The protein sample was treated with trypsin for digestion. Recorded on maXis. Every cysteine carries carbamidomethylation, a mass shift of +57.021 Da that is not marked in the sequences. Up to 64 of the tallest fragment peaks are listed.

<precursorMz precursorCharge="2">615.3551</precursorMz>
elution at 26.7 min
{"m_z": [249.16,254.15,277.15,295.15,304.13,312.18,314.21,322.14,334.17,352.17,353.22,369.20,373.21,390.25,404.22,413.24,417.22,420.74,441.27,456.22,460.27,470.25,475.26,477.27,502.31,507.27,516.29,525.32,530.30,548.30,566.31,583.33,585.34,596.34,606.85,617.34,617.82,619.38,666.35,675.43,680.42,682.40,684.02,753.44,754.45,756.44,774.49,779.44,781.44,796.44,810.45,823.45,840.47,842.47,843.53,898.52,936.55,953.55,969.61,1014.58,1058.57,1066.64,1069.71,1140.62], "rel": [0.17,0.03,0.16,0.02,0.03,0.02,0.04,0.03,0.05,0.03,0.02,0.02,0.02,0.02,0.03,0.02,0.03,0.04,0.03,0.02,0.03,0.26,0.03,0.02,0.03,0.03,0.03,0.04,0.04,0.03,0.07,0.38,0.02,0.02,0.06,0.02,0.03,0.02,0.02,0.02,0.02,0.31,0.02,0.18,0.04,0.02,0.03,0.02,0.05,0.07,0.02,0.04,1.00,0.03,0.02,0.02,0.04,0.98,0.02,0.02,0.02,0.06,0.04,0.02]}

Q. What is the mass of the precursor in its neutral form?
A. Mass (neutral) 1228.696 Da, computed as (m/z − 1.00728) × 2.

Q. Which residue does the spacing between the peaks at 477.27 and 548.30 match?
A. Spacing 71.03 -> alanine (A), residue mass 71.04.

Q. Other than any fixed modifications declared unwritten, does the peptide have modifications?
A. No modification to report.

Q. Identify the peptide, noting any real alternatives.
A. YLLSAVLTGHR
Assignment confidence: 0.99
Other contenders: none

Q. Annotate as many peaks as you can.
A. 840.47 = y8; 953.55 = y9; 583.33 = y5; 682.40 = y6; 470.25 = y4; 753.44 = y7; 249.16 = a2; 277.15 = b2; 566.31 = y5-NH3; 1066.64 = y10; 606.85 = p-NH3^2; 530.30 = b5-H2O; 420.74 = y8^2; 823.45 = y8-NH3; 548.30 = b5; 352.17 = y3-NH3; 477.27 = b4; 312.18 = y2; 369.20 = y3; 295.15 = y2-NH3